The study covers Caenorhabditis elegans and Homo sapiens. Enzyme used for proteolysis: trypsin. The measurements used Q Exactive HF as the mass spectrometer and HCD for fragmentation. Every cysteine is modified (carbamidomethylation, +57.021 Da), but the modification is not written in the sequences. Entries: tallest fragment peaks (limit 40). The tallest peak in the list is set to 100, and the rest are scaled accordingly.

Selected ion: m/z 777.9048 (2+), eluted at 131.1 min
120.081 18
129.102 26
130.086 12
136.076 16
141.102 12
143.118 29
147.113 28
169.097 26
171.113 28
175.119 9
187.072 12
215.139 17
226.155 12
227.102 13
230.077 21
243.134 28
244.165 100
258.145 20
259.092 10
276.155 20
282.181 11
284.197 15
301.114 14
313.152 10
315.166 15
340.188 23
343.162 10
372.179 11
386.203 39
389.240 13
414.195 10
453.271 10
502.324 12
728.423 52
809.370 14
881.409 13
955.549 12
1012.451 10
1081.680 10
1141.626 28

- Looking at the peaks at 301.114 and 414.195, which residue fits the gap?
  The spacing of 113.081 matches leucine or isoleucine (L/I), whose residue mass is 113.084.

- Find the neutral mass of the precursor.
  In daltons, 1553.795, from (m/z − 1.00728) × 2.

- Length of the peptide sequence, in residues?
  15 residues.

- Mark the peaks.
  147.113: y1 +K; 276.155: y2 +E; 389.240: y3 +I; 502.324: y4 +L; 728.423: y6 +PE; 955.549: y8 +NL; 187.072: b2 +AN(+0.98); 301.114: b4 +GG; 414.195: b5 +L; 129.102: y1-H2O; 130.086: y1-NH3; 258.145: y2-H2O; 809.370: b9-H2O; 386.203: a5; 230.077: internal N(+0.98)GG; 340.188: internal LPE; 343.162: internal N(+0.98)GGL; 453.271: internal LPEL

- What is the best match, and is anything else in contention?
  1. AN(+0.98)GGLGENLPELIEK - near certain, 98%

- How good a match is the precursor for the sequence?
  Theoretical m/z = 777.9041, thus error = +0.9 ppm.

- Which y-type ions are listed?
  y1, y2, y3, y4, y6 and y8.

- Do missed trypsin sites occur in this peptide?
  No.